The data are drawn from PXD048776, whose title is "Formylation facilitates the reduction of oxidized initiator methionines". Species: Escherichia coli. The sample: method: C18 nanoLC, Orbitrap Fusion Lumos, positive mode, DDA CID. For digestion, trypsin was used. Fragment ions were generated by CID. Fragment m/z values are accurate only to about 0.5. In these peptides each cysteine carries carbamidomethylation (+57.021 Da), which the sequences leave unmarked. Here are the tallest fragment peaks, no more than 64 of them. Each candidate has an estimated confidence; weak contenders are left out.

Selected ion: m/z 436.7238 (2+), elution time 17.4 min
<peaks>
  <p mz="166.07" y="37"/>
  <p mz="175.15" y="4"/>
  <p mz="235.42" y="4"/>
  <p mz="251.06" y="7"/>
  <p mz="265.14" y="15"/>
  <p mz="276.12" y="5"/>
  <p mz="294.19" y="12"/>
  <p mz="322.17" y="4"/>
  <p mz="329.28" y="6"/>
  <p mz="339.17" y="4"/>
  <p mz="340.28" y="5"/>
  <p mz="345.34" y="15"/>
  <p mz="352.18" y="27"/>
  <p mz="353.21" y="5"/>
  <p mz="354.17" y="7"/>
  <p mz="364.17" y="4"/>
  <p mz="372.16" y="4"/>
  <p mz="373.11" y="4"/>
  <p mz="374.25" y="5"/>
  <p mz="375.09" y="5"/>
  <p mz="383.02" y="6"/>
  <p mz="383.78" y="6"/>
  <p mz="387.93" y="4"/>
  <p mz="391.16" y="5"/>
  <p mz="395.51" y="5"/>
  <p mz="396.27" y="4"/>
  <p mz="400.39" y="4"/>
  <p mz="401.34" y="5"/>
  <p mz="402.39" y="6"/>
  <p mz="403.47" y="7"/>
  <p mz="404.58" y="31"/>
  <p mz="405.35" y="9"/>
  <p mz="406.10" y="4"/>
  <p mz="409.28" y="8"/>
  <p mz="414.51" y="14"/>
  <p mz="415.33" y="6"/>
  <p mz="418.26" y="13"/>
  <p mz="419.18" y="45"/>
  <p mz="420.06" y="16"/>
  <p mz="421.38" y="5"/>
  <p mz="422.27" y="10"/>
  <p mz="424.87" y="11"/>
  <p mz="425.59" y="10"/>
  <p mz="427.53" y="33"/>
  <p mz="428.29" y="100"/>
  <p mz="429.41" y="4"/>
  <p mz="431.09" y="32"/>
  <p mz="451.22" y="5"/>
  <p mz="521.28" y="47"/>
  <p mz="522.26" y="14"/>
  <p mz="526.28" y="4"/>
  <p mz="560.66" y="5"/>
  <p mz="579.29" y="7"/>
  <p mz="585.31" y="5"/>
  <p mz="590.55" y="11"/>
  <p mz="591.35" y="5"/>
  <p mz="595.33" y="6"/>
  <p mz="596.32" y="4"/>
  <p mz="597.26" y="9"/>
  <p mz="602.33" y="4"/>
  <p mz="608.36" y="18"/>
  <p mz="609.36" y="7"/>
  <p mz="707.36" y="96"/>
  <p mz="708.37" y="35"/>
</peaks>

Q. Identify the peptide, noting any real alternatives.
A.
* RHGAVSVM[+15.9949], 0.99

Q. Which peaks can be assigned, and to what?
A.
m/z 166.07: y1
m/z 265.14: y2
m/z 276.12: b2-H2O
m/z 294.19: b2
m/z 352.18: y3
m/z 353.21: y3 iso1
m/z 422.27: b4
m/z 427.53: prec-H2O 2+
m/z 451.22: y4
m/z 521.28: b5
m/z 522.26: y5
m/z 579.29: y6
m/z 608.36: b6
m/z 609.36: b6 iso1
m/z 707.36: b7
m/z 708.37: b7 iso1

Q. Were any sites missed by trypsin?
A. 1; cleavage was missed after R1.